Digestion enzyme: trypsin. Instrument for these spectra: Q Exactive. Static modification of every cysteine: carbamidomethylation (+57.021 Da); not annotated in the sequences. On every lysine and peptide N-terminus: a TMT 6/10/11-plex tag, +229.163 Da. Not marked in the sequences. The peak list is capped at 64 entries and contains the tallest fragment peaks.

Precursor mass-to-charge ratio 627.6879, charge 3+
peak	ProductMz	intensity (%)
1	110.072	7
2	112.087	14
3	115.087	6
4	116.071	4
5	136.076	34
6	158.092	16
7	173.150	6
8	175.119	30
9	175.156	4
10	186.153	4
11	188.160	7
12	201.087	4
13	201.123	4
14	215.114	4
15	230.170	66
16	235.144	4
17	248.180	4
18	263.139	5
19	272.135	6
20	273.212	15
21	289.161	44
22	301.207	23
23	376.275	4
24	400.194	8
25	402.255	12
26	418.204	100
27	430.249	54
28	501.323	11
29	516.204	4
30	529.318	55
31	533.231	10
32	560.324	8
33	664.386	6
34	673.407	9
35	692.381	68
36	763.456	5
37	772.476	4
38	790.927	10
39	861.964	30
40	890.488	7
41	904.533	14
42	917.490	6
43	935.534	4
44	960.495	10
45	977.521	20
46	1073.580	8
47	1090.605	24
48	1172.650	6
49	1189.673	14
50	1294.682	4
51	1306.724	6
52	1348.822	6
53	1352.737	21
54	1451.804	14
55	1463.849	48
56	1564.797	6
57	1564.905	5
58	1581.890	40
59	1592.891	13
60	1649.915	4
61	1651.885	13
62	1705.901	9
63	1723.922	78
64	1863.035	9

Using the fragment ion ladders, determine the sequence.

The precursor's neutral mass is 1880.042 Da, given m/z 627.6879 and charge 3+.

y fragments, read from the C-terminus, starting with one water and one proton (19.018):
y1 175.119: +156.101 = R
y? 289.161: +114.042 = possibly N, or G + G
y? 418.204: +129.043 = E
y? 533.231: +115.027 = D
y? 890.488: +357.257 = K(+229.16)
y? 977.521: +87.033 = S
y? 1090.605: +113.084 = L/I
y? 1189.673: +99.068 = V
y? 1352.737: +163.064 = Y
y? 1451.804: +99.067 = V
Taking the last y ion from MH+ leaves 429.25 = a gap that may be A + E, after taking off the terminal +229.16 (this step gives no order)

Stepping through the b ions from the N-terminus, beginning from a proton (1.007):
b1 301.207: +300.200 = A with the terminal +229.16
b2 430.249: +129.042 = E
b3 529.318: +99.069 = V
b4 692.381: +163.063 = Y
b6 904.533: +212.152 = a gap that may be L/I + V (this step gives no order)
b8 1348.822: +444.289 = a gap that may be K(+229.16) + S (this step gives no order)
b9 1463.849: +115.027 = D
b10 1592.891: +129.042 = E
b11 1649.915: +57.024 = G
Between the last b ion and the whole peptide (MH+ - H2O): 213.12 = a gap that may be G + R, or N + V (this step gives no order)

Between the cleavages of b 1649.915 and y 175.119, by the precursor mass: 57.02 = G

It matches AEVYVLSKDEGGR, which is 1880.041 Da by calculation. Telling L from I takes more than these masses.

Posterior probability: 0.99
Assignments: 418.204 -> y4, 692.381 -> b4, 230.170 -> tag ion, 529.318 -> b3, 430.249 -> b2, 1463.849 -> b9, 289.161 -> y3, 136.076 -> immonium Y, 175.119 -> y1, 1090.605 -> y8, 301.207 -> b1, 1352.737 -> y10, 977.521 -> y7, 158.092 -> y1-NH3, 273.212 -> a1, 904.533 -> b6, 1451.804 -> y11, 1189.673 -> y9, 112.087 -> immonium R-NH3, 1592.891 -> b10, 402.255 -> a2, 501.323 -> a3, 790.927 -> y12++, 960.495 -> y7-NH3, 533.231 -> y5, 673.407 -> LSKD internal, 560.324 -> SKD internal, 400.194 -> y4-H2O, 1073.580 -> y8-NH3, 890.488 -> y6, 272.135 -> y3-NH3, 664.386 -> a4, 1348.822 -> b8, 1172.650 -> y9-NH3, 1564.905 -> a10, 263.139 -> VY internal, 215.114 -> y2-NH3, 1649.915 -> b11, 201.123 -> LS internal, 235.144 -> VY-CO internal, 516.204 -> y5-NH3